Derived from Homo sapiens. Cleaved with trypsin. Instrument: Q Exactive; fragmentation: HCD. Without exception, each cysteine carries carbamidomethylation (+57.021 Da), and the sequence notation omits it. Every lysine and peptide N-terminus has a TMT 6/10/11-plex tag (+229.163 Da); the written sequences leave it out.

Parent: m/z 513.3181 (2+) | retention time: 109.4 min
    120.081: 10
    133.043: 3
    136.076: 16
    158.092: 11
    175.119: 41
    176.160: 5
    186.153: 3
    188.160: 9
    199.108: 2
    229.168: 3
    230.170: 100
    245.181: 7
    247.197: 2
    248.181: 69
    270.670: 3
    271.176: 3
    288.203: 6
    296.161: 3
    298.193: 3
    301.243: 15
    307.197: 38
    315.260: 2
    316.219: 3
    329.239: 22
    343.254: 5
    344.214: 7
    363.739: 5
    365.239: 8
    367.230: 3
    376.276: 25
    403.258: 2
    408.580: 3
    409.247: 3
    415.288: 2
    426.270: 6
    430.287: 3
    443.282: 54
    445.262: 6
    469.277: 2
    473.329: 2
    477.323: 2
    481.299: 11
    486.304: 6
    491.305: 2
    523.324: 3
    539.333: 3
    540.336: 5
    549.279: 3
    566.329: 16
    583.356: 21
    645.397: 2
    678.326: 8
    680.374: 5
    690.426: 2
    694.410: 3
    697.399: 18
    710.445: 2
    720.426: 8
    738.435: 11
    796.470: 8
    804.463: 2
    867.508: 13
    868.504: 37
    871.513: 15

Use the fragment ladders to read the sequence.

The precursor appears at m/z 513.3181 with charge 2+; its neutral mass is 1024.622 Da.

Here is the y series, read from the C-terminus and starting from water plus a proton (19.018):
y1 175.119: +156.101 = R
y2 288.203: +113.084 = L/I
y4 486.304: +198.101 = perhaps P + T (order unknown)
y5 583.356: +97.052 = P
y6 697.399: +114.043 = N
Gap from the last y ion to MH+: 328.23 = V with the terminal +229.16

Here is the b series, read from the N-terminus and starting from a proton (1.007):
b1 329.239: +328.232 = V with the terminal +229.16
b2 443.282: +114.043 = N
b3 540.336: +97.054 = P
b5 738.435: +198.099 = perhaps P + T (order unknown)
From the final b ion to the full peptide (MH+, water subtracted): 269.18 = perhaps L/I + R (order unknown)

Reading, N- to C-terminus: VNP<gap 198.099>LR (unresolved stretches are given as masses). I and L are not distinguished.

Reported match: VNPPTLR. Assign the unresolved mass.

198.099: PT, 198.100 by calculation
Whole peptide: calculated 1024.623 Da, measured 1024.622.

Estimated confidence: firm, 98%
Ion assignments: 175.119 [y1]; 288.203 [y2]; 486.304 [y4]; 583.356 [y5]; 697.399 [y6]; 329.239 [b1]; 443.282 [b2]; 540.336 [b3]; 738.435 [b5]; 158.092 [y1-NH3]; 271.176 [y2-NH3]; 469.277 [y4-NH3]; 566.329 [y5-NH3]; 680.374 [y6-NH3]; 720.426 [b5-H2O]; 301.243 [a1]; 415.288 [a2]; 710.445 [a5]; 296.161 [internal-PPT]; 409.247 [internal-PPTL]; 230.170 [whole tag]